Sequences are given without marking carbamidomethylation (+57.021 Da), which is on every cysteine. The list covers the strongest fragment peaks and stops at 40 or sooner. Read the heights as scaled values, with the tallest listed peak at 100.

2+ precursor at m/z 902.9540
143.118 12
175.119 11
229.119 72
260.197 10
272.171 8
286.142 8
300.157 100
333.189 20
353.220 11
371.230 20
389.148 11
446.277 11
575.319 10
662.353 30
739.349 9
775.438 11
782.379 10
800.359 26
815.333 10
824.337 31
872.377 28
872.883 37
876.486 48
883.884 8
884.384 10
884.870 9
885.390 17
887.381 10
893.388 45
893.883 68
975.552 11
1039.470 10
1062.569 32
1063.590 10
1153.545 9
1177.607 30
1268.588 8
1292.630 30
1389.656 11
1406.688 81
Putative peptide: LDAVNDDSVTLSEWLK - almost certain
Calculated mass: 1803.8891 Da
Intensity explained: 49%
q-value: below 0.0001
Precursor neutral mass: 1803.893 Da
Order not shown by the fragments: L1-D2, D7-S8, L15-K16
Peak assignments:
260.197 → y2
446.277 → y3
575.319 → y4
662.353 → y5
775.438 → y6
876.486 → y7
975.552 → y8
1177.607 → y10
1292.630 → y11
1406.688 → y12
229.119 → b2
300.157 → b3
1389.656 → y12-NH3
286.142 → int(DAV)

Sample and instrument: Sample source (organism): Brucella abortus. The peptides result from digestion with trypsin. The spectra were recorded on Q Exactive.